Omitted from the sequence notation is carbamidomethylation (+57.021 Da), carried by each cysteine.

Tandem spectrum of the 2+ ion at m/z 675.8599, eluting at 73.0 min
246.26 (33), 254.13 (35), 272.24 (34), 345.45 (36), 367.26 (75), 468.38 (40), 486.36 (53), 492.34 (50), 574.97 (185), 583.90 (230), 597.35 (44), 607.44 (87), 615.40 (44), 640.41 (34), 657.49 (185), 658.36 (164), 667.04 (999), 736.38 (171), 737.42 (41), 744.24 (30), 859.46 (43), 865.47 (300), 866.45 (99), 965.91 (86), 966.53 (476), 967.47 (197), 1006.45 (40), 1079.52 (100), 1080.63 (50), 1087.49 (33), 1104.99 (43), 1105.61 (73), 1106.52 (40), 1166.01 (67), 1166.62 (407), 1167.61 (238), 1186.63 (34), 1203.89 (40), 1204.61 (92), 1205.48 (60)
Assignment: AISLTEEDFVVK (99%)
Modified residues: none | Elemental formula: C61H99N13O21 | Calculated monoisotopic mass: 1349.7078 Da | Mass error: -1.9 ppm | Intensity explained: 88% | Bond coverage: 11 of 11 | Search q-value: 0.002 | Source protein: Thioredoxin (trxA, O51088) | Protein's organism: Borreliella burgdorferi | Order not fixed by the main ion series: none
Labelled peaks: 667.04 (prec-H2O++), 966.53 (y(8)), 1166.62 (y(10)), 865.47 (y(7)), 1167.61 (y(10) isotope), 583.90 (y(10)++), 967.47 (y(8) isotope), 574.97 (y(10)-H2O++), 736.38 (y(6)), 1079.52 (y(9)), 866.45 (y(7) isotope), 1204.61 (b(11)), 607.44 (y(5)), 367.26 (b(4)-H2O), 1105.61 (b(10)), 1205.48 (b(11) isotope), 486.36 (b(5)), 492.34 (y(4)), 1080.63 (y(9) isotope), 597.35 (b(6)-H2O), 615.40 (b(6)), 859.46 (b(8)), 737.42 (y(6) isotope), 1106.52 (b(10) isotope), 468.38 (b(5)-H2O), 1006.45 (b(9)), 345.45 (y(3)), 254.13 (b(3)-H2O), 640.41 (y(11)++), 1186.63 (b(11)-H2O), 272.24 (b(3)), 246.26 (y(2)), 1087.49 (b(10)-H2O)

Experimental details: This one is from Borreliella burgdorferi. Recorded for this sample: run type: fraction series; strain: B31-5A4; material: cell lysate; medium: BSK-II medium; extract: glycerol gradient 10-40% fraction; fraction: fraction 3. Protease: trypsin. Mass spectrometer LTQ Orbitrap Velos, fragmentation CID. Fragment tolerance: 0.5 m/z.